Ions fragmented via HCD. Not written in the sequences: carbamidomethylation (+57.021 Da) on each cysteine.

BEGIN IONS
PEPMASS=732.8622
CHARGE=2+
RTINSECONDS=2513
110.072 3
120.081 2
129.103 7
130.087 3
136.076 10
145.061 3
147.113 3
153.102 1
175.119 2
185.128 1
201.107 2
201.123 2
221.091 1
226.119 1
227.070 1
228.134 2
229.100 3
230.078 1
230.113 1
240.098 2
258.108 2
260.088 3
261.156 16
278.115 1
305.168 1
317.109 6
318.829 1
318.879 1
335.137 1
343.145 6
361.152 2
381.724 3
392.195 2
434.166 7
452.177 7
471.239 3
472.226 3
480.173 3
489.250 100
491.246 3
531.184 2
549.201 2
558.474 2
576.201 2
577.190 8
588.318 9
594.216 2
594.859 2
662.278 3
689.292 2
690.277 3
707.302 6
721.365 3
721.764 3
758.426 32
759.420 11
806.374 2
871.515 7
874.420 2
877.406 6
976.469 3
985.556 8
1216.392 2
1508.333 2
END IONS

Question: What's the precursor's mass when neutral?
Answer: The m/z less the proton mass (1.00728), all multiplied by 2, is 1463.710 Da.

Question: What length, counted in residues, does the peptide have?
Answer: Residue count: 14.

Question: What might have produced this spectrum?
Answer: SGDGYNIGLVPMNK
Estimated confidence: 99%

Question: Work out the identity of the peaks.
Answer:
ion	m/z
y(1)-H2O	129.103
y(1)-NH3	130.087
imm Y	136.076
b(2)	145.061
y(1)	147.113
internal PM-CO	201.107
internal GY	221.091
internal NI	228.134
internal PM	229.100
internal GDG	230.078
b(3)	260.088
y(2)	261.156
internal YN	278.115
b(4)	317.109
internal GYN	335.137
internal PMN	343.145
y(3)	392.195
a(5)	452.177
y(4)-H2O	471.239
y(4)-NH3	472.226
b(5)	480.173
y(4)	489.250
b(6)-H2O	576.201
b(6)-NH3	577.190
y(5)	588.318
b(6)	594.216
b(7)-H2O	689.292
b(7)-NH3	690.277
b(7)	707.302
y(7)	758.426
y(8)	871.515
b(9)	877.406
b(10)	976.469
y(9)	985.556

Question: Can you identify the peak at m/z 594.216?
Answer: The annotation at m/z 594.216 is b(6), which stands for the first 6 residues (SGDGYN), charge 1+.